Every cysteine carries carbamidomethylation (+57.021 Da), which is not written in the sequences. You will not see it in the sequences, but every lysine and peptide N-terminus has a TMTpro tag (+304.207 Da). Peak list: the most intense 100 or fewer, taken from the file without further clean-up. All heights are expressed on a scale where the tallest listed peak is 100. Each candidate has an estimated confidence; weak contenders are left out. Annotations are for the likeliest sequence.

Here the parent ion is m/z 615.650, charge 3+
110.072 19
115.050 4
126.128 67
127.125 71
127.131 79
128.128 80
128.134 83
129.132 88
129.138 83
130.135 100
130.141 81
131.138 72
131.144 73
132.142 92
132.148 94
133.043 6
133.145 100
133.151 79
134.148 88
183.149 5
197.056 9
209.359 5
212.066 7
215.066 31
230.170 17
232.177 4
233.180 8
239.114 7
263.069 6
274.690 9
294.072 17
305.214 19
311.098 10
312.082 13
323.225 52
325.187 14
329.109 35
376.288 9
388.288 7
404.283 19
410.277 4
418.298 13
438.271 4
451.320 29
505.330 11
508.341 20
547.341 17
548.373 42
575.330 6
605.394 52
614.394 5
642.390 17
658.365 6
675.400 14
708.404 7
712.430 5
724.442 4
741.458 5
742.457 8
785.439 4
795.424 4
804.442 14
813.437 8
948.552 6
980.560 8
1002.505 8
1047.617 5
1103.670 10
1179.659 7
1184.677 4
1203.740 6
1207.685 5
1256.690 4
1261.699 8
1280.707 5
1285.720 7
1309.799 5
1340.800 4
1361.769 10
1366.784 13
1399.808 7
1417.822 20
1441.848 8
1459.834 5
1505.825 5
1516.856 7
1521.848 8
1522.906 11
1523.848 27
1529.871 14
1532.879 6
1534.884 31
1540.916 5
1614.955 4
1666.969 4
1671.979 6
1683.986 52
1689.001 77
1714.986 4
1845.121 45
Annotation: 126.128 = reporter; 127.125 = reporter; 127.131 = reporter; 128.128 = reporter; 128.134 = reporter; 129.132 = reporter; 129.138 = reporter; 130.135 = reporter; 130.141 = reporter; 131.138 = reporter; 131.144 = reporter; 132.142 = reporter; 132.148 = reporter; 133.043 = imm C(cam); 133.145 = reporter; 133.151 = reporter; 134.148 = reporter; 274.690 = y2++; 305.214 = tag ion; 418.298 = b1; 451.320 = y1; 547.341 = b2; 548.373 = y2; 675.400 = b3; 708.404 = y3; 804.442 = b4; 1002.505 = b6-CH4SO
Best hit: LEQEM[Oxidation]DACPK
Certainty: 0.90
Mods: oxidation on M5 | Molecular formula: C65[13C]14H131N15[15N]4O26S2 | Monoisotopic mass: 1843.9305 Da | Cleavages seen: 7 of 9 | Protein's organism: Python bivittatus | Precursor neutral mass: 1843.928 Da | Order not shown by the fragments: M5-A7

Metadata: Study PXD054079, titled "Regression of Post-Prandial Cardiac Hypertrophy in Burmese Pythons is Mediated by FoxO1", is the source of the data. The sample was obtained from Python bivittatus. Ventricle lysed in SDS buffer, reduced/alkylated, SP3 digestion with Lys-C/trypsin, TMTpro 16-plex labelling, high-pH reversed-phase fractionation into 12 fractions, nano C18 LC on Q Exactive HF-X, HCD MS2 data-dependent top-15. Sample conditions: material: heart ventricle tissue; mixed: pooled feeding timepoints (TMT multiplex). Peptides were generated by digestion with trypsin. Acquisition instrument: Q Exactive HF-X. Fragment m/z values are singly charged equivalents where a charge could be assigned, and as recorded otherwise.